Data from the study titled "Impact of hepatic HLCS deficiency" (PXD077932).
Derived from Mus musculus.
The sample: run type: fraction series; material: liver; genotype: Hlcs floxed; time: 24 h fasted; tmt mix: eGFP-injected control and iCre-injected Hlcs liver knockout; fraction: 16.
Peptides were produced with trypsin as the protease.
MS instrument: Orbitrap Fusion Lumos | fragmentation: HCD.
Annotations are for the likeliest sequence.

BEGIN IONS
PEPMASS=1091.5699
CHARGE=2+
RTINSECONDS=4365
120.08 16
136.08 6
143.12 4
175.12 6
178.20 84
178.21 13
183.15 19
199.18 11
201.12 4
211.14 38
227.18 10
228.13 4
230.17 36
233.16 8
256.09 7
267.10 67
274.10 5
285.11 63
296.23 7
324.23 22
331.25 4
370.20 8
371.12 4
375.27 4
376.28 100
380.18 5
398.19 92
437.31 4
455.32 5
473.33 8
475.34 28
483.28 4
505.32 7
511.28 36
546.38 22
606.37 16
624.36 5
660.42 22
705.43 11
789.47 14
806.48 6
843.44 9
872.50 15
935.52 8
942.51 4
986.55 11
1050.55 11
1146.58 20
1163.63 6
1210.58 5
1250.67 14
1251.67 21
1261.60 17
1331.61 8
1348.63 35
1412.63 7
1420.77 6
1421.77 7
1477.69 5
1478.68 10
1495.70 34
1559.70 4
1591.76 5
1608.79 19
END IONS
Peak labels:
- y(1)+ +K(+229.16), 376.28
- y(2)+ +E, 505.32
- y(3)+ +T, 606.37
- y(4)+ +V, 705.43
- y(5)+ +T, 806.48
- y(6)+ +E, 935.52
- y(7)+ +D, 1050.55
- y(8)+ +L, 1163.63
- y(9)+ +S, 1250.67
- y(11)+ +GI, 1420.77
- a(2)+, 233.16
- DGT-H2O internal, 256.09
- DGT internal, 274.10
- imm(F), 120.08
- whole tag, 230.17
- y(9)+ iso1, 1251.67
- y(11)+ iso1, 1421.77
Putative IDs:
1. LFDDGTLGISLDETVTEK(+229.16) - secure
Elemental formula: C93[13C]4H157N20[15N]O35 | Calculated monoisotopic mass: 2181.1255 Da | Neutral mass: 2181.125 Da